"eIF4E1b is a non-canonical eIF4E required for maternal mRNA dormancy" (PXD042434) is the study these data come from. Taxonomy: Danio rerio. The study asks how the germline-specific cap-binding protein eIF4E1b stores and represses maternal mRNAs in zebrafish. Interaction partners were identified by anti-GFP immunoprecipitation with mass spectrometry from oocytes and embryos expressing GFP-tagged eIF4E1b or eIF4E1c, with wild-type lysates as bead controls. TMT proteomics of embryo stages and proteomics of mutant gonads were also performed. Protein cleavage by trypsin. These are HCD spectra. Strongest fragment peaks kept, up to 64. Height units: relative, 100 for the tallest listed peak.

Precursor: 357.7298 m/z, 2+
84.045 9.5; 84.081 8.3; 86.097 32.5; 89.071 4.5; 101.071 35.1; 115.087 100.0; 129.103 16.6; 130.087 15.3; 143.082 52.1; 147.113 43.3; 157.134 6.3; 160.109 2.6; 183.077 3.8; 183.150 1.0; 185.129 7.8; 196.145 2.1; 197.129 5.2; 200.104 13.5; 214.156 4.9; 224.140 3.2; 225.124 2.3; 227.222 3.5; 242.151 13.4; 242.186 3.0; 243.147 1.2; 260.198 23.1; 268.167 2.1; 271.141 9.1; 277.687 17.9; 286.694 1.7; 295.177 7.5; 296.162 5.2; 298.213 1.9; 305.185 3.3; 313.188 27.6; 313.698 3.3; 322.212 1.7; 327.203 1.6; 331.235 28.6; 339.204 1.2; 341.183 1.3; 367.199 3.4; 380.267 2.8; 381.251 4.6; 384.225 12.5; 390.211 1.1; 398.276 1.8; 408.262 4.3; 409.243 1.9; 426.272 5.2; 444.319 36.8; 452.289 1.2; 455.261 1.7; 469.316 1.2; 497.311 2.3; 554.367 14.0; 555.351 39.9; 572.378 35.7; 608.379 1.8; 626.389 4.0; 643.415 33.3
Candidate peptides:
1. AAQLAIK, almost certain
PTMs: none | Calculated mass: 713.4436 Da | Bonds covered: 6 of 6 | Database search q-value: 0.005 | Source protein: 60S ribosomal protein L32 (rpl32, Q24JV1) | Protein's organism: Danio rerio | Stretches of unproven order: none
Peak annotations:
115.09,a2
143.08,b2
147.11,y1
555.35,y5-NH3
444.32,y4
572.38,y5
101.07,imm. Q
643.42,y6
86.10,imm. L/I
331.24,y3
313.19,internal AQL
260.20,y2
129.10,y1-H2O
130.09,y1-NH3
200.10,internal AQ
242.15,internal QL
384.23,b4
84.05,imm. Q-NH3
271.14,b3
84.08,imm. K-NH3
185.13,internal LA
157.13,internal LA-CO
426.27,internal QLAI
214.16,internal QL-CO
626.39,y6-NH3
367.20,b4-NH3
313.70,y6-NH3++
242.19,y2-H2O
298.21,internal LAI
322.21,y6++
455.26,b5
286.69,y5++
243.15,a3